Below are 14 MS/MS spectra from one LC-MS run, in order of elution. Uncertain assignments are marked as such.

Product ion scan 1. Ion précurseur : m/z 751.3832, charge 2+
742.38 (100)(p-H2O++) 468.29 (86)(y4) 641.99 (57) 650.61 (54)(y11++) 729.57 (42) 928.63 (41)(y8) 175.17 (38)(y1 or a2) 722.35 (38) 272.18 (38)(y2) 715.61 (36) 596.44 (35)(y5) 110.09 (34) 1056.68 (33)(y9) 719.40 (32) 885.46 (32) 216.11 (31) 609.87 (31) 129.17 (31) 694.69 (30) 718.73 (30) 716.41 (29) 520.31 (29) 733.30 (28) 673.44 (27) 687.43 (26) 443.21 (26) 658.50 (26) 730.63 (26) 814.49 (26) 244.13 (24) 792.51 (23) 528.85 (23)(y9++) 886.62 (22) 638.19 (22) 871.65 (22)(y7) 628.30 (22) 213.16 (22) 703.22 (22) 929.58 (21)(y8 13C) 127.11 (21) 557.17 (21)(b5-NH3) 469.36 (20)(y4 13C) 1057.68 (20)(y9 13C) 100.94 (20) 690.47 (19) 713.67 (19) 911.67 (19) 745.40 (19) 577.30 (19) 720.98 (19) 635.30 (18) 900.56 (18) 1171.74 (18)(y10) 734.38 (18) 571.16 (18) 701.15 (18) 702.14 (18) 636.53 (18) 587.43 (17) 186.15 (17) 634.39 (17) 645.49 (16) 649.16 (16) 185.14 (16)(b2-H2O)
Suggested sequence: AMQDQGFQKPVPR
Chance of being right: 99%
Share of listed intensity explained: 33%
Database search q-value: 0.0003
Stretches of unproven order: A1-M2, F7-Q8, P10-V11, P12-R13

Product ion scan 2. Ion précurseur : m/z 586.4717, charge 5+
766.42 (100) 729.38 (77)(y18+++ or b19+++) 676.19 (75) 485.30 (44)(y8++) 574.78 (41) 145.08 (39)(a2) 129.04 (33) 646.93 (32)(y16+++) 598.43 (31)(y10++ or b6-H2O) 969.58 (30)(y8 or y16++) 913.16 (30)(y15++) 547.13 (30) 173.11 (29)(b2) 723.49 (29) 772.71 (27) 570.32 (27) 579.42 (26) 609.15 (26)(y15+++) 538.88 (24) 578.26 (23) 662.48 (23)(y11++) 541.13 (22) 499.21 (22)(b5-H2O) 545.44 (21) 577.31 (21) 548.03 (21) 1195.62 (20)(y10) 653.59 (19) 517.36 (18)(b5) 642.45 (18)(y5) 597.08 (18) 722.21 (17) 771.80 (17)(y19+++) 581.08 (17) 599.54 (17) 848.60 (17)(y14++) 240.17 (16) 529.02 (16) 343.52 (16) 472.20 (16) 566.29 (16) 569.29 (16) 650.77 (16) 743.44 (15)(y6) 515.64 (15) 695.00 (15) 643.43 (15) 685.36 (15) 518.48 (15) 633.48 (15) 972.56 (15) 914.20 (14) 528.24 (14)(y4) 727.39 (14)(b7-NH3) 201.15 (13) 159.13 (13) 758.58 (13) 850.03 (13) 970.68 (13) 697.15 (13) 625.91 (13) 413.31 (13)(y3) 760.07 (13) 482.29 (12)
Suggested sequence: TAEQSVQC(cam)SLEDEKKPEPETNDTHR
Chance of being right: 99%
Share of listed intensity explained: 36%
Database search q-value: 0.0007
Stretches of unproven order: T1-A2, E3-S5, Q7-S9, D12-K14, P16-E17, P18-E19, T23-R25

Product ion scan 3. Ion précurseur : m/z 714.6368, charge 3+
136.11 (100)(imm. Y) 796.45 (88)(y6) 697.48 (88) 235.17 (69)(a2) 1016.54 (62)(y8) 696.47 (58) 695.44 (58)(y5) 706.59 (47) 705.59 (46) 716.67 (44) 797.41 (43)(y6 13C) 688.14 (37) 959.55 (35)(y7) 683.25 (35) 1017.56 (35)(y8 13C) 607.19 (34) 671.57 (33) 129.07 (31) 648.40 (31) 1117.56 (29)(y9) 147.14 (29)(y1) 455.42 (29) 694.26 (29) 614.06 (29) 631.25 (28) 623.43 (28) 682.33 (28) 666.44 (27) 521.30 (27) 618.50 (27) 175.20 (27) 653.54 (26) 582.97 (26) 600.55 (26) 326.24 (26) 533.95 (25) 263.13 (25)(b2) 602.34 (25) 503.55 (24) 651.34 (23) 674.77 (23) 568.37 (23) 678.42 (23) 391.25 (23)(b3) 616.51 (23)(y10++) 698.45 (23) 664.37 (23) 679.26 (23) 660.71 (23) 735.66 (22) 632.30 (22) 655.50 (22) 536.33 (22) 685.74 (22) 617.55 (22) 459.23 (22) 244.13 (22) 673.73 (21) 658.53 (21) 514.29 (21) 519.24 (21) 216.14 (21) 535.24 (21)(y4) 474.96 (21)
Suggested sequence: YVQSC(cam)TATNTGYTC(cam)EC(cam)VK
Chance of being right: 99%
Share of listed intensity explained: 31%
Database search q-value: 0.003
Stretches of unproven order: Y1-V2, S4-T8, E15-V17

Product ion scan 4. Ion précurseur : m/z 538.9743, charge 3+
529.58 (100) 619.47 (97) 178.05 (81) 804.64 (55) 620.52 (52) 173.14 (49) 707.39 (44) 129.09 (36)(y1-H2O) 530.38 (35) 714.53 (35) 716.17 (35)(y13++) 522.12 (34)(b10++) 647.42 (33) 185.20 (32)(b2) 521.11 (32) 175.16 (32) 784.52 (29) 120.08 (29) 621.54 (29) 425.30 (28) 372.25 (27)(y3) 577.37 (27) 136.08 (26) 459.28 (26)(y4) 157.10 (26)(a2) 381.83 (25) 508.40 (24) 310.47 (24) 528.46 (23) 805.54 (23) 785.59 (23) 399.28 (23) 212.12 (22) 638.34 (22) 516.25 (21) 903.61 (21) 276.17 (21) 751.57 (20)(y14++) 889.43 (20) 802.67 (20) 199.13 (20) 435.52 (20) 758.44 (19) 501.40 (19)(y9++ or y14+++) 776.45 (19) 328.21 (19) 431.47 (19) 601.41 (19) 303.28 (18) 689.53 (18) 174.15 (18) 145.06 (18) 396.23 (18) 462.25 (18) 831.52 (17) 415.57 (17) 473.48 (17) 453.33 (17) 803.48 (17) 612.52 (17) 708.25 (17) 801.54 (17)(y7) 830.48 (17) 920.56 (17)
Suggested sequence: IATAEQSLQTLSPKK
Chance of being right: 90%
Share of listed intensity explained: 15%
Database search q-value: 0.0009
Stretches of unproven order: T3-L8, Q9-T10, P13-K15

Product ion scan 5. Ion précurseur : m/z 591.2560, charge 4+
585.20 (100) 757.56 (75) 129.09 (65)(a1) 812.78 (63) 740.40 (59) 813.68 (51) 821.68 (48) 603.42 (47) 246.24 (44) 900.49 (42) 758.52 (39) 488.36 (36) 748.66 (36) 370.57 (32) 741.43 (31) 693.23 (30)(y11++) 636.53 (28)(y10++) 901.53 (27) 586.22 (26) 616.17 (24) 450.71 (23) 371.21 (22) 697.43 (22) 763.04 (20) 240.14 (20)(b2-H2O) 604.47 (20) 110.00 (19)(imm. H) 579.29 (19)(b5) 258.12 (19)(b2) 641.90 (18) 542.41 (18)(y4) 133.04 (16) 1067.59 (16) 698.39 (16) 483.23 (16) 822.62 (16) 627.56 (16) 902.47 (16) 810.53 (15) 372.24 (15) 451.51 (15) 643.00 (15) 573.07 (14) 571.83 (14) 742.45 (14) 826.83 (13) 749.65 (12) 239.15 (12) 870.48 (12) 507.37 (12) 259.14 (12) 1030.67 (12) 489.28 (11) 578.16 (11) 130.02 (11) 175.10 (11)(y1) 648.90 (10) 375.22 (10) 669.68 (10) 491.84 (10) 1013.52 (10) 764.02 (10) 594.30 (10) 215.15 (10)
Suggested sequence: RTSM(ox)STC(cam)HNQEQWGTEHTR
Chance of being right: 99%
Share of listed intensity explained: 15%
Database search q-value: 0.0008
Stretches of unproven order: R1-T2, S3-S5, T6-H8, Q10-T15, E16-T18

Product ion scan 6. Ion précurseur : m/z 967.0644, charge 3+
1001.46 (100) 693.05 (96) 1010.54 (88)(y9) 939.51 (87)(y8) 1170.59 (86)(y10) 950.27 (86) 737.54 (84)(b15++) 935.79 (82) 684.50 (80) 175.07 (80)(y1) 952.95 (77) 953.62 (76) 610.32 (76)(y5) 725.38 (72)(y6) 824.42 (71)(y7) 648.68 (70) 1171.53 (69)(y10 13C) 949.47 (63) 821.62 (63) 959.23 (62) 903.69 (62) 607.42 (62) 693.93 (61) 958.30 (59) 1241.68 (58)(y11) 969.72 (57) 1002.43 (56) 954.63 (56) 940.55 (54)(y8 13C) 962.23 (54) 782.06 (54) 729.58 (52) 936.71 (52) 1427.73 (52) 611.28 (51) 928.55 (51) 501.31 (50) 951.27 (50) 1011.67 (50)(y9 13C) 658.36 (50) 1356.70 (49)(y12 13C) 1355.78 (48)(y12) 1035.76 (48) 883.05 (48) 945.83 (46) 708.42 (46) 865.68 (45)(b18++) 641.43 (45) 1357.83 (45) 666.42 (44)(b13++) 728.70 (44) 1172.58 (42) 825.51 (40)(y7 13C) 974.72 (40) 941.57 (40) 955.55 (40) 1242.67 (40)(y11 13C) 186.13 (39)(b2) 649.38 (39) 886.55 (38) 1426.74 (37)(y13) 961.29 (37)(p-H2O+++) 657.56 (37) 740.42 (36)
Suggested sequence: QGEAHGADHDPDTAAANAC(cam)ADVDAFGC(cam)R
Chance of being right: 99%
Share of listed intensity explained: 34%
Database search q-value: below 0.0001
Stretches of unproven order: Q1-G2, E3-T13, A24-C27

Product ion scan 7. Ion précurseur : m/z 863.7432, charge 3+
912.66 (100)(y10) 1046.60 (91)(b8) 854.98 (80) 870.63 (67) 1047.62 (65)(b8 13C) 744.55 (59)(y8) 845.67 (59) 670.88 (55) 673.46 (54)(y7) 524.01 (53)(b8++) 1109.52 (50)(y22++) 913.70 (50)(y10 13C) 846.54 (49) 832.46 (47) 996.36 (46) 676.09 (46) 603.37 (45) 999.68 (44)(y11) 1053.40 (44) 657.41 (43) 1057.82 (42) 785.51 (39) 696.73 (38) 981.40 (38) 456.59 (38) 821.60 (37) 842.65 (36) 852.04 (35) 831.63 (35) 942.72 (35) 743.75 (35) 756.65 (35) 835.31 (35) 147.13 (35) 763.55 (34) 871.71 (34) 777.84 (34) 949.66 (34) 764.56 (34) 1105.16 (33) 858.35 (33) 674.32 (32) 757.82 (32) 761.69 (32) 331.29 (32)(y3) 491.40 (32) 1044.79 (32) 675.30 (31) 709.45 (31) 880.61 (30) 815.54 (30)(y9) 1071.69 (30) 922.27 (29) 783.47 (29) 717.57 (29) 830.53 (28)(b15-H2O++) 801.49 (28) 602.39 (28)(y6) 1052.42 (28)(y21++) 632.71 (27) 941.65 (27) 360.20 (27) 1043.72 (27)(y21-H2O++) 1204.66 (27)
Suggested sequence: EDQLC(cam)FRPSQSGANSPAAAGVDGVR
Chance of being right: 99%
Share of listed intensity explained: 29%
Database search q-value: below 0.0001
Stretches of unproven order: E1-Q3, C5-P8, S9-N14, G20-D22, G23-R25

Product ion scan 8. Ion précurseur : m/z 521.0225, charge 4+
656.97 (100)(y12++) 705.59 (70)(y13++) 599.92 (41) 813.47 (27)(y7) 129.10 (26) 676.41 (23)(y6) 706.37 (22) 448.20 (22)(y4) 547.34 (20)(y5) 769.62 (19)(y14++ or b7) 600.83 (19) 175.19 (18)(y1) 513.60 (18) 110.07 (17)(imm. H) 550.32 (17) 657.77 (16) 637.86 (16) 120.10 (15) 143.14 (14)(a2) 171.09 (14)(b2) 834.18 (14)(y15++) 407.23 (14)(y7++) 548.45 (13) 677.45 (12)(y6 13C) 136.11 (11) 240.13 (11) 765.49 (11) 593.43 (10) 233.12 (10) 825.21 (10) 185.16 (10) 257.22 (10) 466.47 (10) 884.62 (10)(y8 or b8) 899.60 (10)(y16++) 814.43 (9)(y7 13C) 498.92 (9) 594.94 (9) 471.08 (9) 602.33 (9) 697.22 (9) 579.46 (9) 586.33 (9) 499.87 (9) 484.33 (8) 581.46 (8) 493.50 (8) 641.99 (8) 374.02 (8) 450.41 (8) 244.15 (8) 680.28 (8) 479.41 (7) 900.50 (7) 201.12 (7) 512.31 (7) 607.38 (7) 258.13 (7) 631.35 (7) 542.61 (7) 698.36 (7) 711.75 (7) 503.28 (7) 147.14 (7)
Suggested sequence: LGLMEKPDLSLAHEVGTDR
Chance of being right: 99%
Share of listed intensity explained: 44%
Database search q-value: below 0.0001
Stretches of unproven order: L1-G2, E5-K6, D8-A12, G16-D18

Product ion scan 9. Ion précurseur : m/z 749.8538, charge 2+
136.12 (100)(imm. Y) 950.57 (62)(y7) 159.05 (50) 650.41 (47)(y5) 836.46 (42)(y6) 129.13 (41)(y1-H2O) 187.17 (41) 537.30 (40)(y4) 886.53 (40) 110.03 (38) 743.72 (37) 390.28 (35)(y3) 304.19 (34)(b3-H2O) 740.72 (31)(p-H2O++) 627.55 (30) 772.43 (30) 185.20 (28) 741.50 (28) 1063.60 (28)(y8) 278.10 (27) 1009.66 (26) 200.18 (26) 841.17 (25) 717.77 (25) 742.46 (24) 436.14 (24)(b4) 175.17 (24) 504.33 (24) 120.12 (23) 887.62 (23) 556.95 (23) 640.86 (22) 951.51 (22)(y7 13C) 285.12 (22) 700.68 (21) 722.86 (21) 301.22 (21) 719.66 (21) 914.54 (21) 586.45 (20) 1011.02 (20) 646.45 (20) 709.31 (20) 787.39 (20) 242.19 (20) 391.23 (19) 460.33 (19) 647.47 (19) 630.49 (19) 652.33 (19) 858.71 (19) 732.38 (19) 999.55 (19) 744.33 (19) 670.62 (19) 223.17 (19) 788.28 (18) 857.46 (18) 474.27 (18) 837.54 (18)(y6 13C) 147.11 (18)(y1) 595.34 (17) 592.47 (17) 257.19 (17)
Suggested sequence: ASYNLNWLM(ox)NEK
Chance of being right: 99%
Share of listed intensity explained: 32%
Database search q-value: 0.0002
Stretches of unproven order: A1-N4, N10-E11

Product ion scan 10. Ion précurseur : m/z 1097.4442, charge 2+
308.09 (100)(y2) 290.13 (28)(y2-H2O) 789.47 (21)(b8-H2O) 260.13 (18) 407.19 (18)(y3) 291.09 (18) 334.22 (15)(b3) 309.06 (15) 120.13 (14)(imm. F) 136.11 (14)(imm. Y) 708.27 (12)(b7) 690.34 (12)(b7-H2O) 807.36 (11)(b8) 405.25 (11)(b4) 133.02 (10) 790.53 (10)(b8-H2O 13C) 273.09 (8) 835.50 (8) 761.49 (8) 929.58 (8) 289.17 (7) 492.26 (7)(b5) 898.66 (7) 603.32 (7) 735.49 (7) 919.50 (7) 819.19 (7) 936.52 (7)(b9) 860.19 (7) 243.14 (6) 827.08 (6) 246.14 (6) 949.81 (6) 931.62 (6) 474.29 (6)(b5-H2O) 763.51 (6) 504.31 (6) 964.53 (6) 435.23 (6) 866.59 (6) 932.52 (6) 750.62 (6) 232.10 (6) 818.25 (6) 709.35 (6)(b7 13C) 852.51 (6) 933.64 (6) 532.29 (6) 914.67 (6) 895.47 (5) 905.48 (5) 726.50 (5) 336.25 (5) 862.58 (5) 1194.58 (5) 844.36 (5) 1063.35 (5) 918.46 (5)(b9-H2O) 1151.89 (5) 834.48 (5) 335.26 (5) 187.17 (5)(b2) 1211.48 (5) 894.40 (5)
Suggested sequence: DAFASDTVETDNSVDGYVC(cam)E
Chance of being right: 90%
Share of listed intensity explained: 49%
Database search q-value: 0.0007
Stretches of unproven order: D1-A2, D6-T7, T10-Y17, C19-E20

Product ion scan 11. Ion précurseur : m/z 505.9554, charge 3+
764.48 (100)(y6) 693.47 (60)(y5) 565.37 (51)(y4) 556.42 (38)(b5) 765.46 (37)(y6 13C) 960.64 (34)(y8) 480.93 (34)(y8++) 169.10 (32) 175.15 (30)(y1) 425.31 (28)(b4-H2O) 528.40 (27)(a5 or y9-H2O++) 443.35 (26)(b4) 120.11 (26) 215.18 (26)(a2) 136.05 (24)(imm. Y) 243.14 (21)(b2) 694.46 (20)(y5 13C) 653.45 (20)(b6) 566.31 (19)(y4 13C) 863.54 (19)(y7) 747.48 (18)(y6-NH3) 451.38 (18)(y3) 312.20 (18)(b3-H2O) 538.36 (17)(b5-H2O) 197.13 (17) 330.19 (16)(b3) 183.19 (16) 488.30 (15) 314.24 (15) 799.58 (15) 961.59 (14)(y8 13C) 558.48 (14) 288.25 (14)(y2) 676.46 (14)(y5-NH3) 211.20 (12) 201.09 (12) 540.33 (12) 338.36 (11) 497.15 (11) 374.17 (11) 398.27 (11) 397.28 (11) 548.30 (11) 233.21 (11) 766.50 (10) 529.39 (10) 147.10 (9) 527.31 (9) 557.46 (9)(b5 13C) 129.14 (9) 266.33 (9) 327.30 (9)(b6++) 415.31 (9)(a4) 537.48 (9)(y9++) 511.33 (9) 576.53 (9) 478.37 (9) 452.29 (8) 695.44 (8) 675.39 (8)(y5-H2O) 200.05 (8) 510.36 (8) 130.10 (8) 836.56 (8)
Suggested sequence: LESLLPVAQNYLR
Chance of being right: 99%
Share of listed intensity explained: 67%
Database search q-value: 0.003
Stretches of unproven order: L1-E2

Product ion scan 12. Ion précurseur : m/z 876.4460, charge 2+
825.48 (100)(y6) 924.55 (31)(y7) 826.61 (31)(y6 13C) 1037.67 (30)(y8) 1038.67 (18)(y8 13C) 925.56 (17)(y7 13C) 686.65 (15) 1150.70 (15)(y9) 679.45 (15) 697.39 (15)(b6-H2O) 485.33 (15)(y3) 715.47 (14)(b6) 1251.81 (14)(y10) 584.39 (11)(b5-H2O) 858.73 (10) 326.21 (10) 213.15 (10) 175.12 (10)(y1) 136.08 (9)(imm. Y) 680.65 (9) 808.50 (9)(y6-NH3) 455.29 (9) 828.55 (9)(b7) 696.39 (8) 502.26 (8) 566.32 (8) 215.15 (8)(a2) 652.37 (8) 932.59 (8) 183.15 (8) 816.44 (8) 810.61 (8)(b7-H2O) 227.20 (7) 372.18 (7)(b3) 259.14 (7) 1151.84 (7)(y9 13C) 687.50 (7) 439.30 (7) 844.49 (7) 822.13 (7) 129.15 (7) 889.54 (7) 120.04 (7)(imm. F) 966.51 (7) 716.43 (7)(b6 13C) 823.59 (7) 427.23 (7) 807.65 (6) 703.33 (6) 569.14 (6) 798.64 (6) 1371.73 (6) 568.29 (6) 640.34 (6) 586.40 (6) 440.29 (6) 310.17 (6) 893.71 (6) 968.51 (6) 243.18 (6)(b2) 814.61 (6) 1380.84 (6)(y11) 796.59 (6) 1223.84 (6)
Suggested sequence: EIEETLLVPQDYFR
Chance of being right: 99%
Share of listed intensity explained: 57%
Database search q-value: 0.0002
Stretches of unproven order: E1-I2, P9-D11, Y12-F13

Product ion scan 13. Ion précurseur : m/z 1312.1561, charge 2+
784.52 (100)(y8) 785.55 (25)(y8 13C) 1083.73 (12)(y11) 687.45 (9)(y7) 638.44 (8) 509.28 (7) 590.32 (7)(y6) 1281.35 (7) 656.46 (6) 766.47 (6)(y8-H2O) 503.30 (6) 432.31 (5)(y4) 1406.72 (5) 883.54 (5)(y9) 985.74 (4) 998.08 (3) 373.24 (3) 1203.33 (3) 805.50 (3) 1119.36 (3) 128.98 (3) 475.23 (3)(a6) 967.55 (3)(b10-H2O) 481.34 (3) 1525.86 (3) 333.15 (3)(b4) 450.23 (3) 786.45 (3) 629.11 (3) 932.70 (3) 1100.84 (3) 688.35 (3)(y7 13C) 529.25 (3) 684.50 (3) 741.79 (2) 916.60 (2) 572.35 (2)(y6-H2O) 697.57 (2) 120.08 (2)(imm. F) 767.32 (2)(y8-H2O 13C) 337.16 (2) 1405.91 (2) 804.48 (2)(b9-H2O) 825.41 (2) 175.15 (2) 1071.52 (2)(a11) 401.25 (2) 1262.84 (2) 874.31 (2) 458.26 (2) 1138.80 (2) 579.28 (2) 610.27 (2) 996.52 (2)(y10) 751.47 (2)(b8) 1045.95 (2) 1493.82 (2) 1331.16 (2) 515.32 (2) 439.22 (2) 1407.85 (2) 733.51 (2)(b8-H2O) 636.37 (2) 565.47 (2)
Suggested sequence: AGGFLGFTAYNGPEASSLVPPSAGVEK
Chance of being right: 90%
Share of listed intensity explained: 60%
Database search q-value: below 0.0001
Stretches of unproven order: A1-F4, L5-T8, A9-S16, S22-A23, G24-K27

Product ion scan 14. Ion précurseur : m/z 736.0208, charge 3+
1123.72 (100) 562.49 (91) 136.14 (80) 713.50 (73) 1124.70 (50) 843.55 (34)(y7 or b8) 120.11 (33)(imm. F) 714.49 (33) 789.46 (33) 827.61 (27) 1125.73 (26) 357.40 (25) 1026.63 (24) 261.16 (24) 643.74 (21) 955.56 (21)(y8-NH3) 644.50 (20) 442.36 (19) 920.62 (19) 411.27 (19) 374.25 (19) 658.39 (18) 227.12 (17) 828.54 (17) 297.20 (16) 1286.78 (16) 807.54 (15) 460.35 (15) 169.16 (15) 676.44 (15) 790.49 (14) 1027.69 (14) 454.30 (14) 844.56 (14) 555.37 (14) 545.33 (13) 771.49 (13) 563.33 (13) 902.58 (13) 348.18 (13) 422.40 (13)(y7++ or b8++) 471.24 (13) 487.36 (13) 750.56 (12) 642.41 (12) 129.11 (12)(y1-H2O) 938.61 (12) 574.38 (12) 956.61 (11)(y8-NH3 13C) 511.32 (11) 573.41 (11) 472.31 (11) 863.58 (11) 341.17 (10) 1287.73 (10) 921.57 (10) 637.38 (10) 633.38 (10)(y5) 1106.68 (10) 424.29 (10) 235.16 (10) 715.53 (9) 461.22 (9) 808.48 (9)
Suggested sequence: FVAIDAPEEDFEPLLEEDK
Chance of being right: 60%
Not ruled out: anything else - 40%

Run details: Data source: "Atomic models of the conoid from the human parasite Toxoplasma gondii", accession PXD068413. Species sampled: Toxoplasma gondii. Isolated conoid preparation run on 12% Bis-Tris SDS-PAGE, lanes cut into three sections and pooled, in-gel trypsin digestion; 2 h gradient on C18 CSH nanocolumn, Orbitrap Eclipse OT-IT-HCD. Digestion of the proteins employed trypsin. Instrument | Orbitrap Eclipse. Expect fragment mass errors of up to 0.5 m/z.